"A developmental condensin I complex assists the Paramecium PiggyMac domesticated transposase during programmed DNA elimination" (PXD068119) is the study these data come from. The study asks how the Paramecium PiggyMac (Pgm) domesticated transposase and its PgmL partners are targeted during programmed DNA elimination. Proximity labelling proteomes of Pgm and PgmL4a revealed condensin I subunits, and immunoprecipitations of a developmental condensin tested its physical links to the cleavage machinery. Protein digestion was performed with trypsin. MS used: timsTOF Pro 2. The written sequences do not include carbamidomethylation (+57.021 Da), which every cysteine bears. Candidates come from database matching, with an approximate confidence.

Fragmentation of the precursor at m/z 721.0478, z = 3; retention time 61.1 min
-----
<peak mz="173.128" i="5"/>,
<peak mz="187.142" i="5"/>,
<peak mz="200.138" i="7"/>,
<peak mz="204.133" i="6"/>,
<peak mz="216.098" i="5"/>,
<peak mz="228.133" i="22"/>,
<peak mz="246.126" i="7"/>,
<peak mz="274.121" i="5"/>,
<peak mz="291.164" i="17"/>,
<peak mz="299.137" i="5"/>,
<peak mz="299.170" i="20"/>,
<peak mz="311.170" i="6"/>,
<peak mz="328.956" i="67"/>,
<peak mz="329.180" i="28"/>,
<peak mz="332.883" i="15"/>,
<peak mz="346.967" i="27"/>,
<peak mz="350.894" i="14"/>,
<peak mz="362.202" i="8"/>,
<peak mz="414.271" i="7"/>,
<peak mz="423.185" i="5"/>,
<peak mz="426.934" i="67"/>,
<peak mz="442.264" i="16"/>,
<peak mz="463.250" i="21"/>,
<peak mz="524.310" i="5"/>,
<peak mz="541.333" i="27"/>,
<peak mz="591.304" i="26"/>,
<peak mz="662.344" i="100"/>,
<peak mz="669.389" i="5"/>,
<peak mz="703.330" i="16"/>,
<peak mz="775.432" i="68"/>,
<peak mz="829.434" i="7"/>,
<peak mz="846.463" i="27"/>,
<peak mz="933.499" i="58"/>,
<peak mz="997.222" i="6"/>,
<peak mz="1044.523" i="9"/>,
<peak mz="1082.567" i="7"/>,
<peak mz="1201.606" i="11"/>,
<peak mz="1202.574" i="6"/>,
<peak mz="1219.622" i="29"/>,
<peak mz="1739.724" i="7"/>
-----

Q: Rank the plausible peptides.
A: LTNLVQCIGTQSAIAQTASGK
Assignment confidence: 99%

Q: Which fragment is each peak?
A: 187.14 a2; 200.14 internal NL-28; 204.13 y2; 216.10 internal TN; 228.13 internal NL; 246.13 internal CI-28; 274.12 internal CI; 291.16 y3; 311.17 b3-18; 329.18 b3; 362.20 y4; 414.27 a4; 442.26 b4; 463.25 y5; 524.31 b5-17; 541.33 b5; 591.30 y6; 662.34 y7; 669.39 b6; 775.43 y8; 846.46 y9; 933.50 y10; 1044.52 y11-17; 1082.57 b10-18; 1201.61 y13-18; 1219.62 y13

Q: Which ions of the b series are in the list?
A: b3, b4, b5 and b6.

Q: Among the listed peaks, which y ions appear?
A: y2, y3, y4, y5, y6, y7, y8, y9, y10 and y13.